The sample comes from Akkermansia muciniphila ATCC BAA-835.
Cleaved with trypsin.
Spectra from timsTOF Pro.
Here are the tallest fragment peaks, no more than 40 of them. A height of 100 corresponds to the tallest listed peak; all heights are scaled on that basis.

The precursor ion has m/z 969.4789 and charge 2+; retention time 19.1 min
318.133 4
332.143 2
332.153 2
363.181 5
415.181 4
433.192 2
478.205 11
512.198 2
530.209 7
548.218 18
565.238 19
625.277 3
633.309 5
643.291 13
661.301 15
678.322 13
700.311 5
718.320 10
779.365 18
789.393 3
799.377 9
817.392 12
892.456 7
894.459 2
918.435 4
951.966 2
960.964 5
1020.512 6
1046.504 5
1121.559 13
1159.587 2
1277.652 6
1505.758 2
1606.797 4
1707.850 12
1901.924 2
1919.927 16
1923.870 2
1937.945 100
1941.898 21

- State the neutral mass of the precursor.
  1936.943 Da; that is (m/z − 1.00728) times 2.

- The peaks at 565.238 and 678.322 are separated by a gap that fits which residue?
  The spacing of 113.084 matches leucine or isoleucine (L/I), whose residue mass is 113.084.

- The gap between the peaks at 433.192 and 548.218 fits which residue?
  Measured gap 115.026 versus residue mass 115.027: a match to aspartate (D).

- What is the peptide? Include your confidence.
  TETTDLGVTQLTLSN[Deamidated]GMR (prob. 99%)

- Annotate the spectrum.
  p at 1937.945, y5 at 565.238, b5 at 548.218, y7 at 779.365, b6 at 661.301, b6-H2O at 643.291, y6 at 678.322, y10 at 1121.559, b8 at 817.392, y16 at 1707.850, y4 at 478.205, b7 at 718.320, b8-H2O at 799.377, y8 at 892.456, b5-H2O at 530.209, y9 at 1020.512, y12 at 1277.652, b10 at 1046.504, p-NH3++ at 960.964, b7-H2O at 700.311, a6 at 633.309, y3 at 363.181, y15 at 1606.797, b4-H2O at 415.181, b9 at 918.435, a8 at 789.393, b11 at 1159.587, b4 at 433.192, y14 at 1505.758, b3 at 332.143

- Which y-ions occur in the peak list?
  y3, y4, y5, y6, y7, y8, y9, y10, y12, y14, y15 and y16.

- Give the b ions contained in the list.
  b3, b4, b5, b6, b7, b8, b9, b10 and b11.

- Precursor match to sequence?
  +1.1 ppm, based on a calculated m/z of 969.4779.